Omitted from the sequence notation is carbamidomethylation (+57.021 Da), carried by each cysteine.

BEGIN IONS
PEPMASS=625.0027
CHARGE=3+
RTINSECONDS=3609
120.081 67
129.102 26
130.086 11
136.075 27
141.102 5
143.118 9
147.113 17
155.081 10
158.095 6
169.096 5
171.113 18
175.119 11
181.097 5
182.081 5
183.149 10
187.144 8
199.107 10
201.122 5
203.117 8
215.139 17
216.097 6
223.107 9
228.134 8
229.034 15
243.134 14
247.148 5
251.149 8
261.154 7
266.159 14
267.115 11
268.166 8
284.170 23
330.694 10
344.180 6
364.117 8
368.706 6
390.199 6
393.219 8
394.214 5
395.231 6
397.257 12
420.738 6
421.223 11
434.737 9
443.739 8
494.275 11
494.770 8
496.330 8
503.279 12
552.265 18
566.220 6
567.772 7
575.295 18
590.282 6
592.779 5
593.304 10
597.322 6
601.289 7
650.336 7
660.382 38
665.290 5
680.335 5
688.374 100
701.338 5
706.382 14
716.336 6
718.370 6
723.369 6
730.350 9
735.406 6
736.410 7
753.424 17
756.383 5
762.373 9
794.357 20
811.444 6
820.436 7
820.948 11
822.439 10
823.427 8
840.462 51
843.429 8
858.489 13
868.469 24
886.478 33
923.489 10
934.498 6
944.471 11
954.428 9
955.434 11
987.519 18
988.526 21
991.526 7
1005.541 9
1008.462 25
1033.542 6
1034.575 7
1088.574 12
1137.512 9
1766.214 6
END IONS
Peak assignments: 120.081 = imm(F); 129.102 = y_1-H2O; 130.086 = y_1-NH3; 136.075 = imm(Y); 143.118 = internal GL-CO; 147.113 = y_1; 155.081 = internal PG; 171.113 = internal GL; 181.097 = internal PT-H2O; 199.107 = internal PT; 216.097 = internal SQ; 251.149 = internal LH; 266.159 = y_2-H2O; 268.166 = internal PGL; 284.170 = y_2; 368.706 = y_6-NH3 2+; 393.219 = b_7 2+; 397.257 = y_3; 420.738 = y_7 2+; 421.223 = b_3; 434.737 = b_8-H2O 2+; 443.739 = b_8 2+; 494.275 = y_8 2+; 496.330 = y_4; 575.295 = b_5; 660.382 = a_6; 680.335 = b_12-H2O 2+; 688.374 = b_6; 718.370 = y_13-NH3 2+; 730.350 = b_13-NH3 2+; 735.406 = y_6-H2O; 736.410 = y_6-NH3; 753.424 = y_6; 822.439 = y_7-H2O; 823.427 = y_7-NH3; 840.462 = y_7; 858.489 = a_8; 868.469 = b_8-H2O; 886.478 = b_8; 987.519 = y_8; 988.526 = y_8 isotope; 1033.542 = b_9; 1088.574 = y_9
Rank 1: YTRPGLPTFSQEVLHK, firm, 99%
Elemental formula: C86H133N23O24
Theoretical neutral mass: 1871.9894 Da
Matched intensity: 60%
Species: Homo sapiens
Neutral mass: 1871.986 Da

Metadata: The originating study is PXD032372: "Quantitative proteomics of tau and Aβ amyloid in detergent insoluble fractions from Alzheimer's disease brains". Taxon: Homo sapiens. Sample conditions: material: frontal cortex; clinical group: Alzheimer's disease. Cleavage enzyme: trypsin. MS instrument: Orbitrap Eclipse | fragmentation: HCD.